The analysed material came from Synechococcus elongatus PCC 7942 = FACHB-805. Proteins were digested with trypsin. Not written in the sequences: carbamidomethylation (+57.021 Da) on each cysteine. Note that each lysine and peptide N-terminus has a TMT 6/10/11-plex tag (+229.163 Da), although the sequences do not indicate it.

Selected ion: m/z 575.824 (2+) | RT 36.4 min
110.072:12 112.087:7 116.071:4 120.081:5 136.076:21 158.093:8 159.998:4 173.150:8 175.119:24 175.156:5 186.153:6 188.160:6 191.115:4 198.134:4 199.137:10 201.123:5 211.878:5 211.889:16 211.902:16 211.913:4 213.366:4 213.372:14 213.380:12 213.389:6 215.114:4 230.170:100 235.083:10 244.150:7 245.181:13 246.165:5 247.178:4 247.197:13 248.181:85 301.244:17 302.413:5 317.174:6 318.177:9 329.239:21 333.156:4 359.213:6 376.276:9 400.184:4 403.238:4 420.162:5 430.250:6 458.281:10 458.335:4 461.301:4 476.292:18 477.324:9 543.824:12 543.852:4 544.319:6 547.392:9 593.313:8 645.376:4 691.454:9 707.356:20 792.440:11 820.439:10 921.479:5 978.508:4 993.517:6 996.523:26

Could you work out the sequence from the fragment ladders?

For precursor m/z 575.824 and charge 2+: neutral mass 1149.633 Da.

b ladder (N-terminus first), start = proton (1.007):
b1 359.213: +358.206 = E with the terminal +229.16
b2 430.250: +71.037 = A
b3 593.313: +163.063 = Y
b4 707.356: +114.043 = N
b5 820.439: +113.083 = L/I
Gap from the last b ion to MH+ - H2O: 312.19 = a gap consistent with R + R

That gives EAYNL[gap 312.19]; these steps do not settle the rest. L = Leu or Ile.

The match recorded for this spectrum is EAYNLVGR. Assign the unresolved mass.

312.19 = VGR (calculated 312.191)
Its calculated mass is 1149.635 Da, and the precursor gives 1149.633.

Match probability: 0.99
Identified fragments:
| m/z | ion |
|---|---|
| 112.09 | imm. R-NH3 |
| 136.08 | imm. Y |
| 158.09 | y_1-NH3 |
| 175.12 | y_1 |
| 215.11 | y_2-NH3 |
| 230.17 | cleaved tag |
| 359.21 | b_1 |
| 430.25 | b_2 |
| 593.31 | b_3 |
| 707.36 | b_4 |
| 792.44 | y_7 |
| 820.44 | b_5 |